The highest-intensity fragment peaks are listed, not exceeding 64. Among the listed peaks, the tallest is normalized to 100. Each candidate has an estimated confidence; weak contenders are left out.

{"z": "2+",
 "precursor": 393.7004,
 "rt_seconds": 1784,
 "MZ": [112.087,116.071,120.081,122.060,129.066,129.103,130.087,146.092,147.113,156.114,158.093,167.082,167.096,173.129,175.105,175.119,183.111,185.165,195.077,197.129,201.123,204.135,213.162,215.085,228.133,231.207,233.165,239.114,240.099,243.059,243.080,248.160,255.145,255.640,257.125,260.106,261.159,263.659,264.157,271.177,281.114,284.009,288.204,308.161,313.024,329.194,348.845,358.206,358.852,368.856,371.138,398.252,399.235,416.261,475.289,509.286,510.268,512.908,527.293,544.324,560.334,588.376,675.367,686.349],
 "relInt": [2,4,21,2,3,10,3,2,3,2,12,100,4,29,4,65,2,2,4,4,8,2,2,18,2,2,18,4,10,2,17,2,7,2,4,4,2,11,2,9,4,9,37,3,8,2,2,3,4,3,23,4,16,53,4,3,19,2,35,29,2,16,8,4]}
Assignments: [(175.119, "y1 +R"), (288.204, "y2 +I"), (416.261, "y3 +Q"), (544.324, "y4 +Q"), (675.367, "y5 +M"), (243.080, "b2 +[Gln->pyro-Glu]-QM"), (371.138, "b3 +Q"), (158.093, "y1-NH3"), (271.177, "y2-NH3"), (398.252, "y3-H2O"), (399.235, "y3-NH3"), (527.293, "y4-NH3"), (215.085, "a2"), (257.125, "QQ internal"), (260.106, "MQ internal"), (112.087, "immonium R-NH3")]
Interpretation: [Gln->pyro-Glu]-QMQQIR
Confidence: high
Modifications: cyclisation to pyroglutamate on the N-terminus
Order not fixed by the main ion series: none

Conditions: Source organism: Homo sapiens. The peptides come from proteins digested with trypsin. Precursor fragmentation: HCD.